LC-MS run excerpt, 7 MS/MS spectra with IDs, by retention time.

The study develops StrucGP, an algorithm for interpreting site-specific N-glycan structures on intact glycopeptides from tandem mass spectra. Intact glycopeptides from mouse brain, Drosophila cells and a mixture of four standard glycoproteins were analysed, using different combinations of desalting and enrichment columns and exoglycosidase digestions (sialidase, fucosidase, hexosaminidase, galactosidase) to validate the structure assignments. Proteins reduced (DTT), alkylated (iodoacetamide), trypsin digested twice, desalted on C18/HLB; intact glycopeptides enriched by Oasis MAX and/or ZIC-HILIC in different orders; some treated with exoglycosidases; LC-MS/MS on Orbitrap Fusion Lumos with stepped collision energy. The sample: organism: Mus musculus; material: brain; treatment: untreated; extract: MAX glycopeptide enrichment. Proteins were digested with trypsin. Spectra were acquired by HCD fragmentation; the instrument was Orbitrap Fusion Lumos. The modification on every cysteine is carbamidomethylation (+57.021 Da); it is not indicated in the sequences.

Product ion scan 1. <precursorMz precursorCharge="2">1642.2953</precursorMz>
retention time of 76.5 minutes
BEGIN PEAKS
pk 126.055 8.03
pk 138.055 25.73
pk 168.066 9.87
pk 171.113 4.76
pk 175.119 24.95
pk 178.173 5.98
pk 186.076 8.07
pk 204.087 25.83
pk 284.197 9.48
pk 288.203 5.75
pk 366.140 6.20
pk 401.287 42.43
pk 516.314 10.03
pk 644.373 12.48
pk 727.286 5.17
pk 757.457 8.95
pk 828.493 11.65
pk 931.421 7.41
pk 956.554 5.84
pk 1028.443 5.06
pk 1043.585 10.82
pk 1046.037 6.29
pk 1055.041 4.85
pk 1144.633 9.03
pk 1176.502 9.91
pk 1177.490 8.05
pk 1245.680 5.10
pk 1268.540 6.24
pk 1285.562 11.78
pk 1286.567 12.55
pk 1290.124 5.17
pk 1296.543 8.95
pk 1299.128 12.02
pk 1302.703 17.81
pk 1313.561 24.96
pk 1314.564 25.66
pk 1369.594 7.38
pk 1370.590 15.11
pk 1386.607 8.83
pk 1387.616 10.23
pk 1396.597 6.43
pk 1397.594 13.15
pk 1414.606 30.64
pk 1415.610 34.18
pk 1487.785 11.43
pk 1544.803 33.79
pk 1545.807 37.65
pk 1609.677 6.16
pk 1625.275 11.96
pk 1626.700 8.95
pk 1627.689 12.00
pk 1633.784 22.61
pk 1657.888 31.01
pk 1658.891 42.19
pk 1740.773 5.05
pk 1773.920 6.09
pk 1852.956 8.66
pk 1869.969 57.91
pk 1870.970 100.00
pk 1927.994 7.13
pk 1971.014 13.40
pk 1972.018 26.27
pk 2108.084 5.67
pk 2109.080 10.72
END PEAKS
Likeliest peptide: AVLASMDNENMHTPDIGGQGTTSQAIQDIIR [99%]
Modifications: none
Molecular formula: C135H223N41O50S2
Monoisotopic mass: 3282.5609 Da
Protein match: Isocitrate dehydrogenase [NAD] subunit gamma 1, mitochondrial (Idh3g, P70404)
Measured neutral mass: 3282.576 Da
Fragment assignments: y1 at 175.119, y2 at 288.203, y3 at 401.287, y4 at 516.314, y5 at 644.373, y6 at 757.457, y7 at 828.493, y8 at 956.554, y9 at 1043.585, y10 at 1144.633, y11 at 1245.680, y12 at 1302.703, y14 at 1487.785, y15 at 1544.803, y16 at 1657.888, y18 at 1869.969, y19 at 1971.014, y20 at 2108.084, b2 at 171.113, b3 at 284.197, b9 at 931.421, b11 at 1176.502, b12 at 1313.561, b13 at 1414.606, b15 at 1626.700, y18-NH3 at 1852.956, y20-NH3 2+ at 1046.037, y24-NH3 2+ at 1290.124, b10-NH3 at 1028.443, b12-NH3 at 1296.543, b13-H2O at 1396.597, b13-NH3 at 1397.594, b15-NH3 at 1609.677, a12 at 1285.562, a13 at 1386.607, parent-NH3 2+ at 1633.784, a12 M+1 at 1286.567, b12 M+1 at 1314.564, a13 M+1 at 1387.616, b13 M+1 at 1415.610, y15 M+1 at 1545.807, y16 M+1 at 1658.891, y18 M+1 at 1870.970, y19 M+1 at 1972.018, y20 M+1 at 2109.080

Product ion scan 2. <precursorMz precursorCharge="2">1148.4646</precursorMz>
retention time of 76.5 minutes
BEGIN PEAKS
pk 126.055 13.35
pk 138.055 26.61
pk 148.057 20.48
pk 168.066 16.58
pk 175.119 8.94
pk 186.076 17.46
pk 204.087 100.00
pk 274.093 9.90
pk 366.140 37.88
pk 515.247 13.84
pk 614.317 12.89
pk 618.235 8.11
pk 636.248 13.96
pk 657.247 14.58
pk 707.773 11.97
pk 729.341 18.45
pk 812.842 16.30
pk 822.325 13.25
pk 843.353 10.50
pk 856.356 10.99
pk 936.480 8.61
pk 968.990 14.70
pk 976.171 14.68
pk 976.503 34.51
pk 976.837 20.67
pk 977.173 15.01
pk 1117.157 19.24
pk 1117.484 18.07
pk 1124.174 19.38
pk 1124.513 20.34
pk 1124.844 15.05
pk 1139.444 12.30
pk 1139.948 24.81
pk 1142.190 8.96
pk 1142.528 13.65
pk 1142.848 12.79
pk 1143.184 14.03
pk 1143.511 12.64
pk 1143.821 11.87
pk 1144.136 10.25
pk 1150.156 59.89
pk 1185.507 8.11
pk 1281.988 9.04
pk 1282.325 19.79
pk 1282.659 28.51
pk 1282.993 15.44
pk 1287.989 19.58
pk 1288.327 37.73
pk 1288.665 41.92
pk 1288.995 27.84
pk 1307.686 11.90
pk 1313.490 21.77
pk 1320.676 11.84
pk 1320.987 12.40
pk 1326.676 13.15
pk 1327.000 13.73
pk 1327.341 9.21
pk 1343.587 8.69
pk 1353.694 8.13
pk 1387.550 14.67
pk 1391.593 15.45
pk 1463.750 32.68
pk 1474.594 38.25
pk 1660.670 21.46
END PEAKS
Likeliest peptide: SGMSSWWSSDDNLDSDSTYR [90%]
Modifications: none
Molecular formula: C95H134N26O39S
Monoisotopic mass: 2294.9022 Da
Measured neutral mass: 2294.915 Da
Fragment assignments: y1 at 175.119, y7 at 843.353, y10 at 1185.507, y12 at 1387.550, y13 at 1474.594, y14 at 1660.670, b6 at 636.248, b7 at 822.325, b6-H2O at 618.235, parent-H2O 2+ at 1139.444, parent-NH3 2+ at 1139.948

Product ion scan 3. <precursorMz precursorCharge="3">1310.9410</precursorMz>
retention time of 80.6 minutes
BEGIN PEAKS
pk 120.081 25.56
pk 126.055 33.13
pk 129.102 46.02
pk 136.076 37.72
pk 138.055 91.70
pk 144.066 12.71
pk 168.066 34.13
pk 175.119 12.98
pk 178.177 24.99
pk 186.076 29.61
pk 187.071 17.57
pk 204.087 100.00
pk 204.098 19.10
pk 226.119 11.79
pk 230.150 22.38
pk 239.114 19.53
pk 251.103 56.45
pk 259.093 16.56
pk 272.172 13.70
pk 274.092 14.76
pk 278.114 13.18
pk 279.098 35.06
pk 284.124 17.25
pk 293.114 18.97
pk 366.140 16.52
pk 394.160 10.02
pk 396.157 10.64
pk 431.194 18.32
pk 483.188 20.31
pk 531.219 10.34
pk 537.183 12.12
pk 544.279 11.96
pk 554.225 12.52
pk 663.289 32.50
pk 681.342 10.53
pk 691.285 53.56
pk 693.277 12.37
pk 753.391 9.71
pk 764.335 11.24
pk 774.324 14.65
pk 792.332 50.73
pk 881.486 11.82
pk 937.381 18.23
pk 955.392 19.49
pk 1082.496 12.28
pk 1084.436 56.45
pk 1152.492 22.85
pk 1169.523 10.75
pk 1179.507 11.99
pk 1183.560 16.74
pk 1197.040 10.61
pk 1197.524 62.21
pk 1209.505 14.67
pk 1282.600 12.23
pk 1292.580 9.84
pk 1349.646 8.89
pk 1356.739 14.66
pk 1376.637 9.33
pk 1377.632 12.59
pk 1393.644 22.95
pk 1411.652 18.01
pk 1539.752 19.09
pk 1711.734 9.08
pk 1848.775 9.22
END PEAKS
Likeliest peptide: DYFGAHTYELLTKPGEFIHTNWTGHGGSVSSSSYNA [90%]
Modifications: none
Molecular formula: C177H248N46O57
Monoisotopic mass: 3929.7921 Da
Protein match: 6-phosphogluconate dehydrogenase, decarboxylating (Pgd, Q9DCD0)
Measured neutral mass: 3929.801 Da
Fragment assignments: y2 at 204.098, y12 at 1152.492, y13 at 1209.505, y17 at 1711.734, b2 at 279.098, b4 at 483.188, b5 at 554.225, b6 at 691.285, b7 at 792.332, b8 at 955.392, b9 at 1084.436, b10 at 1197.524, b12 at 1411.652, b13 at 1539.752, y2-NH3 at 187.071, b7-H2O at 774.324, b8-H2O at 937.381, b10-H2O at 1179.507, b12-H2O at 1393.644, a2 at 251.103, a6 at 663.289, a7 at 764.335, a10 at 1169.523, internal TK at 230.150, internal HT at 239.114, internal YN at 278.114, internal PGE at 284.124, internal YE at 293.114, internal TYE at 394.160, internal PGEF at 431.194, internal HTYE at 531.219, internal PGEFI at 544.279, Imm-F at 120.081, Imm-Y at 136.076

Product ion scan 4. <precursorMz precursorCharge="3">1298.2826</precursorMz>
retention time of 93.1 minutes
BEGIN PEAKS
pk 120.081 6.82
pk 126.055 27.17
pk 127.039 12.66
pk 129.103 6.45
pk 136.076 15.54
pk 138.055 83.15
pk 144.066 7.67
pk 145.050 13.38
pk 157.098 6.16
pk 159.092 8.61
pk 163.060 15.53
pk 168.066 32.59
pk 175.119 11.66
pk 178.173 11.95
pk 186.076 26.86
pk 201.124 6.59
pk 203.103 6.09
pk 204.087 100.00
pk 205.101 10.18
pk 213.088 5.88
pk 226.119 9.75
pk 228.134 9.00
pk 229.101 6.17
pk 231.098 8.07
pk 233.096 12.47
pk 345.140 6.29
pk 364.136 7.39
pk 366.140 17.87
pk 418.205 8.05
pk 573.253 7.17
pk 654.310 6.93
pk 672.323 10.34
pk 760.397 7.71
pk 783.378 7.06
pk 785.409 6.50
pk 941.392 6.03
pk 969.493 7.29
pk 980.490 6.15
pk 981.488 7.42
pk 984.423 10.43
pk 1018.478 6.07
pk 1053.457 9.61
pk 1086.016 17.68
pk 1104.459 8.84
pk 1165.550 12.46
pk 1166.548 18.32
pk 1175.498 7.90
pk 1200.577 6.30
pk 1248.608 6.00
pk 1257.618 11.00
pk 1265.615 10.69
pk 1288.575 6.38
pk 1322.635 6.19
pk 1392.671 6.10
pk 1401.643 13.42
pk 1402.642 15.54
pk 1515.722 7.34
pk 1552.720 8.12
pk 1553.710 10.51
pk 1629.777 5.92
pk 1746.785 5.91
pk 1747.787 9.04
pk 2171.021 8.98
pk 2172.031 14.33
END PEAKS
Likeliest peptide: TMMACGGSIQTSVNALVPDVLGHCQVFEETQIGGER as its M+1 isotope [90%]
Modifications: only the fixed ones
Molecular formula: C162H263N47O56S4
Monoisotopic mass: 3890.8060 Da
Measured neutral mass: 3891.826 Da (M+1 peak)
Fragment assignments: y1 at 175.119, y4 at 418.205, y7 at 760.397, y9 at 1018.478, y10 at 1165.550, y12 at 1392.671, y13 at 1552.720, y15 at 1746.785, y19 at 2171.021, y19 2+ at 1086.016, b2 at 233.096, b3 at 364.136, a2 at 205.101, Imm-F at 120.081, y10 M+1 at 1166.548, y13 M+1 at 1553.710, y15 M+1 at 1747.787, y19 M+1 at 2172.031

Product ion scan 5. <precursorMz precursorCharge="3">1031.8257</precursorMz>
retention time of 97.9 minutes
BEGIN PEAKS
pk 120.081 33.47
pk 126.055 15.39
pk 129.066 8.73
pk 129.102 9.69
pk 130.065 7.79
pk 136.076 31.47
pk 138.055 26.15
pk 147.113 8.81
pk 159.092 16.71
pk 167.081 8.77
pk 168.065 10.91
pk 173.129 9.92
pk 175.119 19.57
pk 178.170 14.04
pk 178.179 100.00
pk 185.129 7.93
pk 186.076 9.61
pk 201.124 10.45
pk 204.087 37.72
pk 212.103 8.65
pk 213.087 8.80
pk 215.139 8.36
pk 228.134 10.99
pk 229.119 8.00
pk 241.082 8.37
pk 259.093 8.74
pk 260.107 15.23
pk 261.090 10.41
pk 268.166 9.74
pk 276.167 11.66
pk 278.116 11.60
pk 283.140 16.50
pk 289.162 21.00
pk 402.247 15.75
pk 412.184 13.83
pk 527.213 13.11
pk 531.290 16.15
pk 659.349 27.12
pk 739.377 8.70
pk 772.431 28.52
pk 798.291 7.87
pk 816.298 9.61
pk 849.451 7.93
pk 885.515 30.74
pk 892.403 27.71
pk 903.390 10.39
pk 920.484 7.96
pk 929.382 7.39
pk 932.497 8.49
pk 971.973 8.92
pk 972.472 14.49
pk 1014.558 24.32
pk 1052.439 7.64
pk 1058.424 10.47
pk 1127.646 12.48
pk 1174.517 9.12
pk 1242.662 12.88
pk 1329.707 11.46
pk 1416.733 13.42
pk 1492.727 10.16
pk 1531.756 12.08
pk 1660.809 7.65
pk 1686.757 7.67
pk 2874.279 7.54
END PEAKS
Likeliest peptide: VMSEMLTEMVPGQEDSSDLELLQELNR [99%]
Modifications: none
Molecular formula: C128H213N33O49S3
Monoisotopic mass: 3092.4352 Da
Measured neutral mass: 3092.455 Da
Fragment assignments: y1 at 175.119, y2 at 289.162, y3 at 402.247, y4 at 531.290, y5 at 659.349, y6 at 772.431, y7 at 885.515, y8 at 1014.558, y9 at 1127.646, y10 at 1242.662, y11 at 1329.707, y12 at 1416.733, y13 at 1531.756, y14 at 1660.809, y17 2+ at 971.973, b9 at 1052.439, b8-H2O at 903.390, internal PGQ at 283.140, internal PGQE at 412.184, internal PGQED at 527.213, y17 2+ M+1 at 972.472

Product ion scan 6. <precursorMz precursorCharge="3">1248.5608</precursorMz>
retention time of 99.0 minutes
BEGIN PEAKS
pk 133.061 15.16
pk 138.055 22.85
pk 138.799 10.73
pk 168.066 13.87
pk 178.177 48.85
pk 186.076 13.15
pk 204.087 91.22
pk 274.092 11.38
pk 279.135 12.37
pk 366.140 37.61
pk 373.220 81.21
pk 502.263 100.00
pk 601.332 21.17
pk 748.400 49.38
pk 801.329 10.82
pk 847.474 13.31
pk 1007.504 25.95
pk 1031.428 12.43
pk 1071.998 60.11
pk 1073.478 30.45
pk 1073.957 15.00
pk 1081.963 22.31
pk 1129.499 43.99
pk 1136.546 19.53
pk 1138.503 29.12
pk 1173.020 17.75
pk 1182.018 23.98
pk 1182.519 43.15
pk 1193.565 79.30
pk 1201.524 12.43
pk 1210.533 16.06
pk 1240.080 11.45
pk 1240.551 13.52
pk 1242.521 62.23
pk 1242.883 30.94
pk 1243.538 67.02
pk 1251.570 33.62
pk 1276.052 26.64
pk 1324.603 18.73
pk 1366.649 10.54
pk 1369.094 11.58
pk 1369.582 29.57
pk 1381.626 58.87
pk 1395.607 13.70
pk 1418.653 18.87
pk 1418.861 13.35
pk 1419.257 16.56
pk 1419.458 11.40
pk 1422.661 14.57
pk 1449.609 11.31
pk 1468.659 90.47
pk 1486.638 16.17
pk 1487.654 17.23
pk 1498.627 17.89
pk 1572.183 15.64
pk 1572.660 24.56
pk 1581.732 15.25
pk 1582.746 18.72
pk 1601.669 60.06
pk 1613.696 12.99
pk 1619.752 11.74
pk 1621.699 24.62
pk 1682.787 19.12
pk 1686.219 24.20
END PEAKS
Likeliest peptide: VGDDFHWVNGDPFDPDTFTISGMGECVFVEPTR [99%]
Modifications: only the fixed ones
Molecular formula: C167H235N41O54S2
Monoisotopic mass: 3742.6344 Da
Protein match: C-type lectin domain family 2 member L (Clec2l, P0C7M9)
Measured neutral mass: 3742.661 Da
Fragment assignments: y3 at 373.220, y4 at 502.263, y5 at 601.332, y6 at 748.400, y7 at 847.474, y8 at 1007.504, y9 at 1136.546, y10 at 1193.565, y11 at 1324.603, y12 at 1381.626, y13 at 1468.659, y14 at 1581.732, y15 at 1682.787, y19 2+ at 1071.998, y20 2+ at 1129.499, y22 2+ at 1251.570, b11 at 1242.521, b13 at 1486.638, b14 at 1601.669, b14 2+ at 801.329, b18 2+ at 1031.428, b19 2+ at 1081.963, b20 2+ at 1138.503, b21 2+ at 1182.018, b22 2+ at 1210.533, b23 2+ at 1276.052, b25 2+ at 1369.094, b27 2+ at 1498.627, b29 2+ at 1621.699, b30 2+ at 1686.219, b21-H2O 2+ at 1173.020, b22-H2O 2+ at 1201.524, parent-NH3 3+ at 1242.883, b21 2+ M+1 at 1182.519, b13 M+1 at 1487.654, y14 M+1 at 1582.746

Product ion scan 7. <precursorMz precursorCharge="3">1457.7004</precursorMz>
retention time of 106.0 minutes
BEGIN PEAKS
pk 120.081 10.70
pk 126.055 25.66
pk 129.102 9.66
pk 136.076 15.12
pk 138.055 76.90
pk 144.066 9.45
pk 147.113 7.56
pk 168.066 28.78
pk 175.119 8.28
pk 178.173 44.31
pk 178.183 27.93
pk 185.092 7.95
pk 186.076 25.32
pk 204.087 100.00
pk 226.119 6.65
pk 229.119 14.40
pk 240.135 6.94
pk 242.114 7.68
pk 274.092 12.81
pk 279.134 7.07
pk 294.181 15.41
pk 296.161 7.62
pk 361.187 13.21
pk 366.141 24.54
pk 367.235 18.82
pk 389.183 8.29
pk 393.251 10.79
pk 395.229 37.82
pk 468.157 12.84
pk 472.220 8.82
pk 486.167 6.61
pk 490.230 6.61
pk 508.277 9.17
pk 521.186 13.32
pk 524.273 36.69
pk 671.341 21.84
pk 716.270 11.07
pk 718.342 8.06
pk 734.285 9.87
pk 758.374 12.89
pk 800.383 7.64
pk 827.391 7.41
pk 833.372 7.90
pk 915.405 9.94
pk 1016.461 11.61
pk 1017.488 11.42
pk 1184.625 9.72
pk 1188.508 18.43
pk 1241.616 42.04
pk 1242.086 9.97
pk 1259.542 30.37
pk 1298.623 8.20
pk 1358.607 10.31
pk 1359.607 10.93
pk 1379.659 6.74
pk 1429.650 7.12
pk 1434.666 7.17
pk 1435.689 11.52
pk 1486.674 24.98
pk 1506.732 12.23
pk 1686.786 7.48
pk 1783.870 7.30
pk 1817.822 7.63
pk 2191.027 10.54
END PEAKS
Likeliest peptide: (pyro)-QALVEFEDVLGACNAVNYAADNQIYIAGHPAFVNYSTSQK [90%]
Modifications: cyclisation to pyroglutamate on the N-terminus
Molecular formula: C195H288N50O63S
Monoisotopic mass: 4370.0590 Da
Measured neutral mass: 4370.079 Da
Fragment assignments: y1 at 147.113, y7 at 827.391, y11 at 1241.616, y13 at 1435.689, y14 at 1506.732, b3 at 296.161, b4 at 395.229, b5 at 524.273, b6 at 671.341, b7 at 800.383, b8 at 915.405, y1-H2O at 129.102, b3-NH3 at 279.134, a4 at 367.235, internal FVN at 361.187, internal EFED at 521.186, Imm-F at 120.081, Imm-Y at 136.076